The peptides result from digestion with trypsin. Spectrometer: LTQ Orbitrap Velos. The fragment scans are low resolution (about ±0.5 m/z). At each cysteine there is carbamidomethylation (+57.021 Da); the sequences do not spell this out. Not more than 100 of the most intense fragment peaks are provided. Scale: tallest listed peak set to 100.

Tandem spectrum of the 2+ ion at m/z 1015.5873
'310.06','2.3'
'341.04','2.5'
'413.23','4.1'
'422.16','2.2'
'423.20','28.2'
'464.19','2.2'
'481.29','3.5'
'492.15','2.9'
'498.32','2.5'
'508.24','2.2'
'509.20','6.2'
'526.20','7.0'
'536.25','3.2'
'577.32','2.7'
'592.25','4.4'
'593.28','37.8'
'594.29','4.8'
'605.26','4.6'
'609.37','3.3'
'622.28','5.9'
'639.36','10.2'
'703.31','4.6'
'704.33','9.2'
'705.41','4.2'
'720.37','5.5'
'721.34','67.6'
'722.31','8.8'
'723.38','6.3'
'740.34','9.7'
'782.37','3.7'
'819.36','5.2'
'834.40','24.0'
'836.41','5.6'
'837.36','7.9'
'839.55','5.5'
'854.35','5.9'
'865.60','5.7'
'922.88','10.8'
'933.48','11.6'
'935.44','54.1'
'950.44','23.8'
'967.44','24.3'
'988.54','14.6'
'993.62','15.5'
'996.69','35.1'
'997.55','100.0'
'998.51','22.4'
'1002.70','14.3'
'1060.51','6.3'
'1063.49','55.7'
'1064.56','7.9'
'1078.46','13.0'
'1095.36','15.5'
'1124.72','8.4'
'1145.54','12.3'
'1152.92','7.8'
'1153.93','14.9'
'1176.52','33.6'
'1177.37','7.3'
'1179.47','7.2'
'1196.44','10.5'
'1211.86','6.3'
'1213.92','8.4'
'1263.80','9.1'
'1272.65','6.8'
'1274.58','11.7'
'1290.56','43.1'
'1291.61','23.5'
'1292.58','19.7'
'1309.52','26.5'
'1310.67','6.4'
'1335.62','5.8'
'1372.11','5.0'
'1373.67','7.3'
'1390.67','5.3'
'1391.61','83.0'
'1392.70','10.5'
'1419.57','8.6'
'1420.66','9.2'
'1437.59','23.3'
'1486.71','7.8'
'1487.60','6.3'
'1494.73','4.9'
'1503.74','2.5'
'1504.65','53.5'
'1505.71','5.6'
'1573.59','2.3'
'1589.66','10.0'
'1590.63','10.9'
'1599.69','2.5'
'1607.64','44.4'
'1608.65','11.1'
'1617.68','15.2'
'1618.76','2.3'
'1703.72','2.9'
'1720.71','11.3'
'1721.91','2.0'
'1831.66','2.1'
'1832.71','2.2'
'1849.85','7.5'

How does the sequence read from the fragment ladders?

Precursor at m/z 1015.5873 and 2+, hence neutral mass 2029.160 Da.

We read the y series from the C-terminus, starting from water plus a proton (19.018):
y2 310.06: +291.04 = a gap that could be C(+57.02) + M, or K/Q + Y
y3 423.20: +113.14 = L/I
y4 536.25: +113.05 = L/I
y5 593.28: +57.03 = G
y6 721.34: +128.06 = K/Q
y7 834.40: +113.06 = L/I
y8 935.44: +101.04 = T
y9 1063.49: +128.05 = K/Q
y10 1176.52: +113.03 = L/I
y11 1290.56: +114.04 = N
y12 1391.61: +101.05 = T
y13 1504.65: +113.04 = L/I
y14 1617.68: +113.03 = L/I
Spacing between the final y ion and MH+: 412.49 = a stretch of undetermined residues

The b-ion series, read from the N-terminus, with a start of 1.007 (one proton):
b ion 413.23: +412.22 = a stretch of undetermined residues
b ion 526.20: +112.97 = L/I
b ion 639.36: +113.16 = L/I
b ion 740.34: +100.98 = T
b ion 854.35: +114.01 = N
b ion 967.44: +113.09 = L/I
b ion 1095.36: +127.92 = K/Q
b ion 1196.44: +101.08 = T
b ion 1309.52: +113.08 = L/I
b ion 1437.59: +128.07 = K/Q
b ion 1494.73: +57.14 = G
b ion 1607.64: +112.91 = L/I
b ion 1720.71: +113.07 = L/I
b ion 1849.85: +129.14 = E
The last b ion falls 162.31 short of MH+ minus water, which corresponds to a stretch of undetermined residues

From these steps alone: <gap 412.22>LLTNL(K/Q)TL(K/Q)GLLE<gap 162.31>. L stands for leucine or isoleucine, which have the same mass.

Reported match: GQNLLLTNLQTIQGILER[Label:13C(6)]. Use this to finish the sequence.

- GQNL: calculated 412.207, observed 412.22
- R[Label:13C(6)]: calculated 162.121, observed 162.31
Total: 2029.163 Da calculated, 2029.160 Da from the precursor.

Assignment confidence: 99%
Peak assignments: 310.06 is y(2) | 413.23 is b(4) | 423.20 is y(3) | 508.24 is b(5)-18 | 509.20 is b(5)-17 | 526.20 is b(5) | 536.25 is y(4) | 593.28 is y(5) | 594.29 is y(5) isotope | 622.28 is b(6)-17 | 639.36 is b(6) | 703.31 is y(6)-18 | 704.33 is y(6)-17 | 705.41 is y(6)-17 isotope | 721.34 is y(6) | 740.34 is b(7) | 834.40 is y(7) | 836.41 is b(8)-18 | 837.36 is b(8)-17 | 854.35 is b(8) | 922.88 is y(16)^2 | 935.44 is y(8) | 950.44 is b(9)-17 | 967.44 is b(9) | 1063.49 is y(9) | 1064.56 is y(9) isotope | 1078.46 is b(10)-17 | 1095.36 is b(10) | 1176.52 is y(10) | 1177.37 is y(10) isotope | 1179.47 is b(11)-17 | 1196.44 is b(11) | 1272.65 is y(11)-18 | 1290.56 is y(11) | 1309.52 is b(12) | 1310.67 is b(12) isotope | 1373.67 is y(12)-18 | 1391.61 is y(12) | 1392.70 is y(12) isotope | 1419.57 is b(13)-18 | 1420.66 is b(13)-17 | 1437.59 is b(13) | 1486.71 is y(13)-18 | 1494.73 is b(14) | 1504.65 is y(13) | 1505.71 is y(13) isotope | 1589.66 is b(15)-18 | 1590.63 is b(15)-17 | 1599.69 is y(14)-18 | 1607.64 is b(15) | 1608.65 is b(15) isotope | 1617.68 is y(14) | 1618.76 is y(14) isotope | 1703.72 is b(16)-17 | 1720.71 is b(16) | 1849.85 is b(17)